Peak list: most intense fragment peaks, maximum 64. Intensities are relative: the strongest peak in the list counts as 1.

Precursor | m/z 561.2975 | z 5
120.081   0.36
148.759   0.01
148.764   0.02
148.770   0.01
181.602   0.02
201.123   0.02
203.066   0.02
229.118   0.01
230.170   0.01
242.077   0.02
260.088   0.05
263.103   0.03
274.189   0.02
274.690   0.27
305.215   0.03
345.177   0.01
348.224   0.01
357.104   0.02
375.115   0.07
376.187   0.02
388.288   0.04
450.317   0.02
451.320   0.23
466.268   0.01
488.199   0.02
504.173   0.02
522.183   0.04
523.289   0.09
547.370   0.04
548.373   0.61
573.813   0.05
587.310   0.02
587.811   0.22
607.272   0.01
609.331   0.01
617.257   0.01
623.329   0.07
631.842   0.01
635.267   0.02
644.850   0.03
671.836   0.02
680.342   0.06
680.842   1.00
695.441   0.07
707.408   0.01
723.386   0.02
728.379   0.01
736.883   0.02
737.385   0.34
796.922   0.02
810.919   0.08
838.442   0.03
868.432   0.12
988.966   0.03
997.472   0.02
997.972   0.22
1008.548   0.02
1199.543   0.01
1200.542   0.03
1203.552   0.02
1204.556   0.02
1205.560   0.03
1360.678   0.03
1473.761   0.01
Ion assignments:
- y1, 451.32
- y2, 548.37
- y2++, 274.69
- y3, 695.44
- y3++, 348.22
- b6++, 466.27
- b7++, 523.29
- b8++, 587.81
- b9++, 623.33
- b10, 1360.68
- b10++, 680.84
- b11, 1473.76
- b11++, 737.39
- b12++, 810.92
- b13++, 868.43
- b16++, 997.97
- b10-H2O++, 671.84
- b11-H2O++, 728.38
- b16-H2O++, 988.97
- DL-CO internal, 201.12
- DS internal, 203.07
- DL internal, 229.12
- DSG-H2O internal, 242.08
- DSG internal, 260.09
- FD internal, 263.10
- DSGD internal, 375.12
- DLF internal, 376.19
- imm(F), 120.08
- whole tag, 305.22
Best match: [TMTpro]-SRPQTGNEADLFDSGDIFPK[TMTpro] - 99%
Chemical formula: C111[13C]14H194N28[15N]4O40
Backbone bonds with an ion: 12 of 19
Precursor neutral mass: 2801.451 Da
Order taken from the database: S1-G6, S14-D16

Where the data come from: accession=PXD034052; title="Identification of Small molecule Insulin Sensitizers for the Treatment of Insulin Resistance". The sample was taken from Mus musculus. The protease here was trypsin. Acquisition: HCD on Orbitrap Eclipse.